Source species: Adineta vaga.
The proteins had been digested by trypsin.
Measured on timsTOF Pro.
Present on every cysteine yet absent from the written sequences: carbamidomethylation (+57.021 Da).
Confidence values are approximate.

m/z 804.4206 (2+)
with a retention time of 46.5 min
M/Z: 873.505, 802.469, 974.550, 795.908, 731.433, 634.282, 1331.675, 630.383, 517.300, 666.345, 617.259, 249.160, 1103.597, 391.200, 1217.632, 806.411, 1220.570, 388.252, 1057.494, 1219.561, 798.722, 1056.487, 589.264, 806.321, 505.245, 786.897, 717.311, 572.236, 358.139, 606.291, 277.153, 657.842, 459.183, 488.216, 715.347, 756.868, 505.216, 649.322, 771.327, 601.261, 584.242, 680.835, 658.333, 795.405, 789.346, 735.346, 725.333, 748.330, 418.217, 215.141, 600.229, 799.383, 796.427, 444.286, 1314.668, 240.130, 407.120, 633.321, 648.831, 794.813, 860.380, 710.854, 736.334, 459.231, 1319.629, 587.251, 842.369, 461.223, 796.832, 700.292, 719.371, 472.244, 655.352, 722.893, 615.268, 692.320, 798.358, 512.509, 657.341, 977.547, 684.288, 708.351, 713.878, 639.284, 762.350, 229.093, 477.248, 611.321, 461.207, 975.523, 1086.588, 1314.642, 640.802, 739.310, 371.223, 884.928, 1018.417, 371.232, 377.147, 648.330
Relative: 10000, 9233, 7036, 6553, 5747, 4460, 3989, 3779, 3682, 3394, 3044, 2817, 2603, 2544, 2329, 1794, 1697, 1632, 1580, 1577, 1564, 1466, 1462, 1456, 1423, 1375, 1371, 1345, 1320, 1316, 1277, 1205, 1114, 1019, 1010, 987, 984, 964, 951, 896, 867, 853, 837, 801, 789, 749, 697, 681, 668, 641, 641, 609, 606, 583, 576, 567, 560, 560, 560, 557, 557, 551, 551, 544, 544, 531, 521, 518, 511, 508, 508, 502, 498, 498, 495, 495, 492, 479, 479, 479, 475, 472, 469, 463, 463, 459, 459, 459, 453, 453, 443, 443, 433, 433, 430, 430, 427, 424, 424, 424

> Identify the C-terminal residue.
Lysine [K].

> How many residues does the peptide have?
Number of residues: 14.

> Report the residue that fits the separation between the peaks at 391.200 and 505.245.
That is a gap of 114.045, so it matches asparagine (N) (residue mass 114.043).

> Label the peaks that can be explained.
388.252 y3; 517.300 y4; 630.383 y5; 731.433 y6; 802.469 y7; 873.505 y8; 974.550 y9; 1103.597 y10; 1217.632 y11; 1331.675 y12; 666.345 y12++; 722.893 y13++; 277.153 b2; 391.200 b3; 505.245 b4; 634.282 b5; 1220.570 b11; 371.232 y3-NH3; 1086.588 y10-NH3; 1314.642 y12-NH3; 657.341 y12-H2O++; 657.842 y12-NH3++; 713.878 y13-H2O++; 488.216 b4-NH3; 617.259 b5-NH3; 717.311 b6-H2O; 789.346 b7-NH3; 860.380 b8-NH3; 249.160 a2; 477.248 a4; 606.291 a5; 795.405 precursor-H2O++; 795.908 precursor-NH3++; 215.141 int(TL); 229.093 int(NN); 358.139 int(NNE); 459.183 int(NNET); 472.244 int(TLQ[+0.9840]Q)

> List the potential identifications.
YINNETAATLQ[+0.9840]QIK - 0.95